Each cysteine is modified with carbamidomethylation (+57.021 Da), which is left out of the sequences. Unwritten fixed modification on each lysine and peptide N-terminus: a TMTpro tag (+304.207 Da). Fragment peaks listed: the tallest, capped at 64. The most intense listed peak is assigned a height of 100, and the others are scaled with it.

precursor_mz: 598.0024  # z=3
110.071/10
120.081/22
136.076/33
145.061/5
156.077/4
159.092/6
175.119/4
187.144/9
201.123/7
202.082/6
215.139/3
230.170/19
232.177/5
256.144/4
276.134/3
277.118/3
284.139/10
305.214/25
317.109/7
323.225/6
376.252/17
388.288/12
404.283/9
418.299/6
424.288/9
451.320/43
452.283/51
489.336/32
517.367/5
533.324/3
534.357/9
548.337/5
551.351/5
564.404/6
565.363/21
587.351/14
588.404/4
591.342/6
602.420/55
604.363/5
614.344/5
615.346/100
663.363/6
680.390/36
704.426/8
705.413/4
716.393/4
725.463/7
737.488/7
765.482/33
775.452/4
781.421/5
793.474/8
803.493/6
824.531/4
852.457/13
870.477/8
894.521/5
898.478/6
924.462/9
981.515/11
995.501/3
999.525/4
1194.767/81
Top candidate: FYPWTIDNK (prob. 0.99)
Modified residues: only the fixed ones
Monoisotopic mass: 1790.9853 Da
Backbone bonds with an ion: 7 of 8
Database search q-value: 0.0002
Source protein: Alpha- and gamma-adaptin-binding protein p34 (Aagab, Q8R2R3)
Residues: 44-52
Taxon: Mus musculus
Order taken from the database: P3-W4
What each peak is:
451.32  y1
565.36  y2
680.39  y3
793.47  y4
894.52  y5
452.28  b1
615.35  b2
898.48  b4
999.53  b5
548.34  y2-NH3
663.36  y3-NH3
981.52  b5-H2O
424.29  a1
587.35  a2
187.14  internal-TI-CO
215.14  internal-TI
256.14  internal-PW-CO
284.14  internal-PW
120.08  F immonium
136.08  Y immonium
159.09  W immonium
305.21  intact tag

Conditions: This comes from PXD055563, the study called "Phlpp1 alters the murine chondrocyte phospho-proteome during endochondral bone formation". Material from Mus musculus was analysed. The sample: material: chondrocytes; extract: total protein (unenriched); fraction: 08. Protease used: trypsin. Recorded on Orbitrap Fusion Lumos.